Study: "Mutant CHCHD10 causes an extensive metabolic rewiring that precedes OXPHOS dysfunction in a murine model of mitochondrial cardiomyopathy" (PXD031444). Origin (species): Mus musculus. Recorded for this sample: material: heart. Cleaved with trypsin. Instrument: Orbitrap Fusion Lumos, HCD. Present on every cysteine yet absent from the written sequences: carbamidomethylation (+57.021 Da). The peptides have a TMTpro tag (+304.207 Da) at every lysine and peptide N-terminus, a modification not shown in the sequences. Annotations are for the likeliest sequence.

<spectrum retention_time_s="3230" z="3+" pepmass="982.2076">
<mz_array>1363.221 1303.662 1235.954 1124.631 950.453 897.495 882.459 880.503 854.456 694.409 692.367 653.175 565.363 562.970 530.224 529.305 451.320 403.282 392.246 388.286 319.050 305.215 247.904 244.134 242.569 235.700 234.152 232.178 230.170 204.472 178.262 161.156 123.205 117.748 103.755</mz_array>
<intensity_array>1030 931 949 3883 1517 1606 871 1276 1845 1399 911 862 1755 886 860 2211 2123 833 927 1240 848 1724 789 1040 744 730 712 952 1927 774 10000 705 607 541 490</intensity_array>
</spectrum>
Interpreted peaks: 451.320 -> y1 | 565.363 -> y2 | 694.409 -> y3 | 880.503 -> y5 | 1124.631 -> y7 | 392.246 -> b1 | 529.305 -> b2 | 692.367 -> b3 | 950.453 -> b5 | 854.456 -> b10^2 | 305.215 -> intact tag
Ranking:
1. SHYEEGPGKNLPFSVENK (prob. 0.99)
Mods: only the fixed ones; Chemical formula: C114[13C]21H209N27[15N]6O39; Theoretical neutral mass: 2943.5912 Da; Cleavages seen: 10 of 17; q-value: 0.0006; Protein's organism: Mus musculus; Measured neutral mass: 2943.601 Da